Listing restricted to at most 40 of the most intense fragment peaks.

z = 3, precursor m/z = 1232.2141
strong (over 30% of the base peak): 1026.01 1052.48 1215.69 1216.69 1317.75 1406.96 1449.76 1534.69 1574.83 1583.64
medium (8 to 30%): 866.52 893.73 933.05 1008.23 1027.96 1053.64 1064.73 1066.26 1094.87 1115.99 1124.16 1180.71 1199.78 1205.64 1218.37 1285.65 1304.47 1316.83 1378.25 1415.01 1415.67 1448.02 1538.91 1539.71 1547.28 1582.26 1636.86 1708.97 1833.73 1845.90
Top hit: WGTSVPAGHDVTMEDLM(ox)TN(deam)TSMTYGETYVNELK
Confidence: 0.40
Competing matches: WGTSVPAGHDVTM(ox)EDLMTN(deam)TSMTYGETYVNELK (0.20); WGTSVPAGHDVTMEDLM(ox)TNTSMTYGETYVNELK via the M+1 peak (0.05); something unlisted (0.35)
Neutral mass: 3693.620 Da
What each peak is (best match):
y7 866.52
y9 1052.48
y9 isotope 1053.64
y10 1215.69
y10 isotope 1216.69
y22-18^2 1285.65
y11 1316.83
b26^2 1415.01
y13 1534.69
b28^2 1547.28
b15 1583.64

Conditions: Organisms in this study: Bathymodiolus thermophilus and Bathymodiolus azoricus. Conditions of this sample: material: gill tissue. Proteins were proteolysed with trypsin. Fragments were measured at unit resolution, so match them within 0.5 m/z.